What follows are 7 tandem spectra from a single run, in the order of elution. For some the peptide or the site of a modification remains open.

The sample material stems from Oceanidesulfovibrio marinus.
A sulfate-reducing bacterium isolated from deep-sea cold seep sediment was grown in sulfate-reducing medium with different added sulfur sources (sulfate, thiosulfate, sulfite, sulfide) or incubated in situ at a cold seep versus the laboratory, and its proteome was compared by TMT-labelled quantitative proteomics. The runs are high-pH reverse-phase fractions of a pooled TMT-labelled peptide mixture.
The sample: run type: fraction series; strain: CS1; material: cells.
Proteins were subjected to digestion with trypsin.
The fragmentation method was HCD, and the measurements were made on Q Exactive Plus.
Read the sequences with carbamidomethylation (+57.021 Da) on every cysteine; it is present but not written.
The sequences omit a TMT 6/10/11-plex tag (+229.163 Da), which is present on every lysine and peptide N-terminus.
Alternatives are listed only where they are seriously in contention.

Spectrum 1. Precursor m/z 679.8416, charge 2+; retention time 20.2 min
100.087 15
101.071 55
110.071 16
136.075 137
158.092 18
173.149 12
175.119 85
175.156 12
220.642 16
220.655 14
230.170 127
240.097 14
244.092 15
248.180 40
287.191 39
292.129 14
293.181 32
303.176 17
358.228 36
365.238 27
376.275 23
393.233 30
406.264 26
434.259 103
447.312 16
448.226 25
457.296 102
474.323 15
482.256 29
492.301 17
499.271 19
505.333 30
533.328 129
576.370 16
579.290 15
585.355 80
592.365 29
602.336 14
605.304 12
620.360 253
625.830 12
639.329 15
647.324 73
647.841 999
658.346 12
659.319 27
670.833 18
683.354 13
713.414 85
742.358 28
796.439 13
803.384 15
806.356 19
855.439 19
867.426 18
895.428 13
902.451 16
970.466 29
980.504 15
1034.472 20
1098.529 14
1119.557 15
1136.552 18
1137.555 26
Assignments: {"175.119": "y1 +R", "393.233": "b1 +Y", "492.301": "b2 +V", "867.426": "b5 +SCQ", "980.504": "b6 +L", "158.092": "y1-NH3", "803.384": "y7-CH4SO", "902.451": "y8-CH4SO", "365.238": "a1", "647.841": "parent-CH4SO^2", "670.833": "parent-H2O^2", "101.071": "imm(Q)", "136.075": "imm(Y)", "230.170": "tag ion"}
Sequence: YVSCQLGM[Oxidation]R
ID confidence: leaning
Precursor neutral mass: 1357.669 Da
Probably mixed in: GAVQQYQDIM[Oxidation]NNQQR, charge 3, m/z 680.00; its peaks: y2 303.176, b2 358.228, b3 457.296, b4 585.355, y5 659.319, b5 713.414, y6 806.356, y8 1034.472, b8 1119.557

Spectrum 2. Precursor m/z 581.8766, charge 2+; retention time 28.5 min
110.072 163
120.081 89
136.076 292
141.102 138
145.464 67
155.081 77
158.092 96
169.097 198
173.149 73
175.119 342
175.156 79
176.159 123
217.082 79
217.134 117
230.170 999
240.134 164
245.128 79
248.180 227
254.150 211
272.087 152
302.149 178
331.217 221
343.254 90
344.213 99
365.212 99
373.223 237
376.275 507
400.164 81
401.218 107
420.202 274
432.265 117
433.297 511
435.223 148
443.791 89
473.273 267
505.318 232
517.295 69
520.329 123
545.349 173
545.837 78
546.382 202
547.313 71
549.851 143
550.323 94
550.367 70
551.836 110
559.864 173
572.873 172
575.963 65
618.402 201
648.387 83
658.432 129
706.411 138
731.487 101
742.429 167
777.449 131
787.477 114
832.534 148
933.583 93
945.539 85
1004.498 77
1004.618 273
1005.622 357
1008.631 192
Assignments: none made
Sequence: unassigned
Precursor neutral mass: 1161.739 Da

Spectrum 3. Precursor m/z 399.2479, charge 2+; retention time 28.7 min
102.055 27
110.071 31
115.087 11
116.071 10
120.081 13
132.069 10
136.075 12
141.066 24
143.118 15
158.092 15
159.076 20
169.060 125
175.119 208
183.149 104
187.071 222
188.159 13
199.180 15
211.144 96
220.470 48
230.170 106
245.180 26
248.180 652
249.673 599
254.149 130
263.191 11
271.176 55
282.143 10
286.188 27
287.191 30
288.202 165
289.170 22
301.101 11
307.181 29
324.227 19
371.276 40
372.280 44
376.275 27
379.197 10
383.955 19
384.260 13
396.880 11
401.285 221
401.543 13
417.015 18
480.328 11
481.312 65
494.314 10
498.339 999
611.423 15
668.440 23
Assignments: none made
Sequence: unidentified
Precursor neutral mass: 796.481 Da

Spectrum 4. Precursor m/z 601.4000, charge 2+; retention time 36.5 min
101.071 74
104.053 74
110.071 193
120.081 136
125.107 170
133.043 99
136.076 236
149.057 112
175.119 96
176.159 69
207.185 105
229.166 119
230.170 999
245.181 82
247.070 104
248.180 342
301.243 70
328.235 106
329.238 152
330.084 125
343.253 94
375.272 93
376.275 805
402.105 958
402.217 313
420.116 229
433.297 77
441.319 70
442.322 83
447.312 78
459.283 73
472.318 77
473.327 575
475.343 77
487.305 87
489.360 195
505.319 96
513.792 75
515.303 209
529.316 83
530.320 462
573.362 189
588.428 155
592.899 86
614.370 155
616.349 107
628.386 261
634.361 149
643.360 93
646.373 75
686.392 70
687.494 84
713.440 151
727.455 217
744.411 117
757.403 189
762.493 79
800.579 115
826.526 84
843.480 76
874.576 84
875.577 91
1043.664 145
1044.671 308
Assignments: {"376.275": "y1 +K", "489.360": "y2 +I", "588.428": "y3 +V", "687.494": "y4 +V", "800.579": "y5 +I", "402.217": "b2 +GD", "515.303": "b3 +I", "614.370": "b4 +V", "713.440": "b5 +V", "826.526": "b6 +I", "487.305": "a3", "230.170": "tag ion"}
Sequence: GDIVVIK
ID confidence: leaning
Precursor neutral mass: 1200.785 Da

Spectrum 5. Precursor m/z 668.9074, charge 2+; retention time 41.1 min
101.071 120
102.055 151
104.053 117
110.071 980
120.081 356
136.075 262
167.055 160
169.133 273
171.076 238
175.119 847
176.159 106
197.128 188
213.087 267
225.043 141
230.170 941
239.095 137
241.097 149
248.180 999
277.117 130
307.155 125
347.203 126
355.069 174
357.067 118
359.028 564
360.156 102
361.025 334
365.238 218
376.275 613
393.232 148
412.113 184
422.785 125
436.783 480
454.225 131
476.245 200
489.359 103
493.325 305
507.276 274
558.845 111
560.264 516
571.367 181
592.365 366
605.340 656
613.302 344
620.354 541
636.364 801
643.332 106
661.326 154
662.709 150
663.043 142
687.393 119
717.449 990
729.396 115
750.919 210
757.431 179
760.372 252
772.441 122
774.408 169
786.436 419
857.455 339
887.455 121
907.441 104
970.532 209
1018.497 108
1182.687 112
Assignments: {"376.275": "y1 +K", "717.449": "y4 +PPF", "393.232": "b1 +Y", "507.276": "b3 +GG", "620.354": "b4 +I", "365.238": "a1", "592.365": "a4", "120.081": "imm(F)", "136.075": "imm(Y)", "230.170": "tag ion"}
Sequence: YGGIPPFK
ID confidence: tentative
Precursor neutral mass: 1335.800 Da

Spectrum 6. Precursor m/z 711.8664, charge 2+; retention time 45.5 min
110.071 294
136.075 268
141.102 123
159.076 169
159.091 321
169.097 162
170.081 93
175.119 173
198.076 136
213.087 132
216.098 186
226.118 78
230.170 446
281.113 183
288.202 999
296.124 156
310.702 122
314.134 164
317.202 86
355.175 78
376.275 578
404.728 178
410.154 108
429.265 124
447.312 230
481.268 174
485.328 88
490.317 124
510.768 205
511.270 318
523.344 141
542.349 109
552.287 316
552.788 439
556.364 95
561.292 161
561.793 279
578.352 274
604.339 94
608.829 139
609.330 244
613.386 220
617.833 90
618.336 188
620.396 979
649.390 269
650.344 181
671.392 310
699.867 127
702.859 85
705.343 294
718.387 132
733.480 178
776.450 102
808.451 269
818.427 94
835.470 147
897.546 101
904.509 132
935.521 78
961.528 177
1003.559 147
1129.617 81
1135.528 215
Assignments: none made
Sequence: none found
Precursor neutral mass: 1421.718 Da

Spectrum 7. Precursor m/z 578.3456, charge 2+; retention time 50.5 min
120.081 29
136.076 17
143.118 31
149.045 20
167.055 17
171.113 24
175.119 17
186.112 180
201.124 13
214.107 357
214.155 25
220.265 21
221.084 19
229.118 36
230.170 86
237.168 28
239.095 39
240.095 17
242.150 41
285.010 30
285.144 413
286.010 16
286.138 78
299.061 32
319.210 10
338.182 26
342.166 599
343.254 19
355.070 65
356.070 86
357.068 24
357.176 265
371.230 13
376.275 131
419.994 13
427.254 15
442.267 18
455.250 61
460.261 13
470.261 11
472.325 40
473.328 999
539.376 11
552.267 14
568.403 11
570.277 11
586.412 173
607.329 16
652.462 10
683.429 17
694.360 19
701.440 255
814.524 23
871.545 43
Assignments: none made
Sequence: unknown
Precursor neutral mass: 1154.677 Da